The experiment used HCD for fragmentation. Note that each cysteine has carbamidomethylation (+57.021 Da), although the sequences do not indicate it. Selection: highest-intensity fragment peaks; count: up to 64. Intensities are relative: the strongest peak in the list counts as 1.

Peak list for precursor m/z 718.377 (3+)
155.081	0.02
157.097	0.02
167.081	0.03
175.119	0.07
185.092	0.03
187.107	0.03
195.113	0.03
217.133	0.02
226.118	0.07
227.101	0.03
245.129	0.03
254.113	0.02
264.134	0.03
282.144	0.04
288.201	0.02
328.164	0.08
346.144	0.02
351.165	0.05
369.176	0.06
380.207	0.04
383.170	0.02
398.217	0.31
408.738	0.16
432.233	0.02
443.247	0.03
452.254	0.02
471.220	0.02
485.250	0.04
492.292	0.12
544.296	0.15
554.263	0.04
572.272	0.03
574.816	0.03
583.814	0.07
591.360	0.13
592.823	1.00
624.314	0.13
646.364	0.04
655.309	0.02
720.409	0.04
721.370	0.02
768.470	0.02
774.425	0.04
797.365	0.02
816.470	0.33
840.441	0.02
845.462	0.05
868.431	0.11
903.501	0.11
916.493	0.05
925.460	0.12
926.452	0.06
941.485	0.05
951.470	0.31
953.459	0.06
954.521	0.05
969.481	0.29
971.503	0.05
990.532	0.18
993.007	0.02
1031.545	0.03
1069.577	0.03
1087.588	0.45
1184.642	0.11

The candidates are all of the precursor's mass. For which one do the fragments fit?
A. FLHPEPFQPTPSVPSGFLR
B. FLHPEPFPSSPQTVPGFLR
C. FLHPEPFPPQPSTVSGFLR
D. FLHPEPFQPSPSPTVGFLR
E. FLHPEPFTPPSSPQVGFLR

Candidate E: FLHPEPFTPPSSPQVGFLR. Matched b and y ions: 7 for A, 7 for B, 7 for C, 8 for D and 19 for E.

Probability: 0.99
Annotation: internal-VG at 157.097, internal-PS-H2O at 167.081, y1 at 175.119, internal-PS at 185.092, internal-PP at 195.113, internal-PF-CO at 217.133, internal-PQ at 226.118, internal-PE at 227.101, internal-PF at 245.129, internal-PPS-H2O at 264.134, internal-PPS at 282.144, y2 at 288.201, internal-PPSS at 369.176, b3-H2O at 380.207, b3 at 398.217, y7++ at 408.738, y8-H2O++ at 443.247, y8++ at 452.254, internal-PEPF at 471.220, b8++ at 485.250, y4 at 492.292, y10++ at 544.296, internal-PEPFT at 572.272, y11-H2O++ at 583.814, y5 at 591.360, y11++ at 592.823, b5 at 624.314, b6 at 721.370, y7 at 816.470, a7 at 840.441, b7 at 868.431, y8 at 903.501, a8 at 941.485, b8-H2O at 951.470, b8 at 969.481, y9 at 990.532, y10-H2O at 1069.577, y10 at 1087.588, y11 at 1184.642
Likely co-fragmented peptide: LSFGDAAQTLWAR, charge 2, m/z 718.37; its peaks: y3 at 432.233, y5 at 646.364, y6 at 774.425, y7 at 845.462, y8 at 916.493